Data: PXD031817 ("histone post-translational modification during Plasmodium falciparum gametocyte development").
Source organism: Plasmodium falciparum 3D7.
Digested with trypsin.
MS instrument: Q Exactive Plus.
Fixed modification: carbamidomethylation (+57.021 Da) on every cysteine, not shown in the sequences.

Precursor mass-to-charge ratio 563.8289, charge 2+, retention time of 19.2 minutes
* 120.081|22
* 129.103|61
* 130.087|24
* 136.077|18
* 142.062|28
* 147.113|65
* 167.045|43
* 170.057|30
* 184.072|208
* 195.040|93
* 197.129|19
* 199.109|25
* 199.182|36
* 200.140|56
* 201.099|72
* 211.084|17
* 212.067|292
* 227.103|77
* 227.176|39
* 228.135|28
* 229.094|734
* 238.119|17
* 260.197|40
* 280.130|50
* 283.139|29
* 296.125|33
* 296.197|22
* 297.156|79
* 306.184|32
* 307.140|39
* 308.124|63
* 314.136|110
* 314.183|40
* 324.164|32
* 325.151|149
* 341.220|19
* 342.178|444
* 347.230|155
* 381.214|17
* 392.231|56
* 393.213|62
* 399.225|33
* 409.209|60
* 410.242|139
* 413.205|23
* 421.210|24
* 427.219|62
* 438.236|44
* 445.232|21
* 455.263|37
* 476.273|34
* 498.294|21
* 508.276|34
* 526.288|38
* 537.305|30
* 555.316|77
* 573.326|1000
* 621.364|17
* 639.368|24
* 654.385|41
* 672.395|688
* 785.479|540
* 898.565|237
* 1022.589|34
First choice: NNLIVPESLK
Reliability: high, 99%
Other possibilities: none
Modified residues: none; Molecular formula: C50H87N13O16; Theoretical neutral mass: 1125.6394 Da; Intensity explained: 80%; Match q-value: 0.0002; Neutral mass: 1125.643 Da
Fragment matches: y1 147.113 | y2 260.197 | y3 347.230 | y4 476.273 | y5 573.326 | y6 672.395 | y7 785.479 | y8 898.565 | b2 229.094 | b3 342.178 | b4 455.263 | y1-H2O 129.103 | y1-NH3 130.087 | y6-H2O 654.385 | y9-NH3 2+ 498.294 | b2-H2O 211.084 | b2-NH3 212.067 | b3-H2O 324.164 | b3-NH3 325.151 | b4-NH3 438.236 | b5-NH3 537.305 | a2 201.099 | a3 314.183 | prec-NH3 2+ 555.316 | int(VP) 197.129 | int(PE-CO) 199.109 | int(LI-CO) 199.182 | int(NL-CO) 200.140 | int(PE) 227.103 | int(LI) 227.176 | int(NL) 228.135 | int(PES-H2O) 296.125 | int(PES) 314.136 | int(NLI) 341.220 | int(VPES) 413.205 | int(PESL) 427.219